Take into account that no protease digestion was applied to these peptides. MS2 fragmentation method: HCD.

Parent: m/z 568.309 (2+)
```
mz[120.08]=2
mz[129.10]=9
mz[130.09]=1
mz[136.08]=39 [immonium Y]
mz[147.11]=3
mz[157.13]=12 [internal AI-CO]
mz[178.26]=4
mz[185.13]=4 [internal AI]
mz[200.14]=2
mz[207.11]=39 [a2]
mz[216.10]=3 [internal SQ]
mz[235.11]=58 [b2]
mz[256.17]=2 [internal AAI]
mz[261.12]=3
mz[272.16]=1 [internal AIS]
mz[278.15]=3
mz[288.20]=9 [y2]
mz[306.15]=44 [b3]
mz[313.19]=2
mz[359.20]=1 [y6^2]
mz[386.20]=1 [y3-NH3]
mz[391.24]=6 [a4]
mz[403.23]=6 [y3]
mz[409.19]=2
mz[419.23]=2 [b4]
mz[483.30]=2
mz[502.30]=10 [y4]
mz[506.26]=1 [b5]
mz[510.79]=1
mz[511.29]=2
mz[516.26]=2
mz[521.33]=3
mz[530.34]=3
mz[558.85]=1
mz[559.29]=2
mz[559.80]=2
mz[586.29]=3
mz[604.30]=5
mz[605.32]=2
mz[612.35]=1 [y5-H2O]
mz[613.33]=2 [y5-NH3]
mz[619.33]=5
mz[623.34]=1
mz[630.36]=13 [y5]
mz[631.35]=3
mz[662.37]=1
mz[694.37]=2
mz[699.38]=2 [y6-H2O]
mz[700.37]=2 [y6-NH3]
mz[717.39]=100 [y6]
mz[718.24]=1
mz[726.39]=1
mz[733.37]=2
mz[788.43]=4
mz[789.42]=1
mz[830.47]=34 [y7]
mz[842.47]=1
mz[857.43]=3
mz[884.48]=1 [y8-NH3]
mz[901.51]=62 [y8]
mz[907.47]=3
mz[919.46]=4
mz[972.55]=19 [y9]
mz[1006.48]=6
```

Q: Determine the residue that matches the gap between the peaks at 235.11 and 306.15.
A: Observed difference: 71.04. Matching residue: alanine (A). Residue mass: 71.04.

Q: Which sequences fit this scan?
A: YAAISQVDRL
Conf.: very strong
Other possibilities: nothing close

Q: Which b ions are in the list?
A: b2, b3, b4 and b5.

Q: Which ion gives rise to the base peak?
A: That's y6 at m/z 717.39, in other words the last 6 residues (SQVDRL), charge 1+.

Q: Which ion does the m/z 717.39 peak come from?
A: You are looking at y6 at m/z 717.39, which corresponds to the last 6 residues (SQVDRL), charge 1+.